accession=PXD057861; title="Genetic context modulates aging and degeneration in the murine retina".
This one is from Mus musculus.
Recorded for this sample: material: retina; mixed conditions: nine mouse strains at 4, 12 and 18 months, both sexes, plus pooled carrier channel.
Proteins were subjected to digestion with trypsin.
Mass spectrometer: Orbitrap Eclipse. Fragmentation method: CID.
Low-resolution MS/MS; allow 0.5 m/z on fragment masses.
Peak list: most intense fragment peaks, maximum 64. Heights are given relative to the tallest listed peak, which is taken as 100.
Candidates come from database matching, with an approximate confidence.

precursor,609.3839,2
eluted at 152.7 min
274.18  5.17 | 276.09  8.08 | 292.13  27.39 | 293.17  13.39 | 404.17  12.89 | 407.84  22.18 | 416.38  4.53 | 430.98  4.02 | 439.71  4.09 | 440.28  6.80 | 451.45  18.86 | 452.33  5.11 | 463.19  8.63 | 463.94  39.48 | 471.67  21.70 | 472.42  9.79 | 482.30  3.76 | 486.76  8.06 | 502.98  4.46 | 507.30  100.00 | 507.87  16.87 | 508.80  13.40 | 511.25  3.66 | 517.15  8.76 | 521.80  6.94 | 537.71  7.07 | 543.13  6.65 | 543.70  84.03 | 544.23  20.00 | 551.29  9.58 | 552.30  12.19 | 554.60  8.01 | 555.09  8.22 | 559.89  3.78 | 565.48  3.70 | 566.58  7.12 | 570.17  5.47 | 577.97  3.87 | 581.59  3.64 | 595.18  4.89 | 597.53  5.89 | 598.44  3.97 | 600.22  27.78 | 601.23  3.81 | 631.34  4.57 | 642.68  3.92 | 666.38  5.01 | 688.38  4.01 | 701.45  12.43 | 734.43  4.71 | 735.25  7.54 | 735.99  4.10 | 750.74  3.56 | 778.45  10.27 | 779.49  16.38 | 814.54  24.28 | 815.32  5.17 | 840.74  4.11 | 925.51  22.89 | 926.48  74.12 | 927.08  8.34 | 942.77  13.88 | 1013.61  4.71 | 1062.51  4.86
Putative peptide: [+304.2071]-VLALIQAW, 0.70
Observed mass: 1216.753 Da
Annotation: 276.09 -> y2; 942.77 -> b6; 1013.61 -> b7; 925.51 -> b6-NH3; 404.17 -> y3 or b1; 517.15 -> y4 or b2; 701.45 -> y6 or b4; 814.54 -> y7 or b5; 600.22 -> precursor-H2O++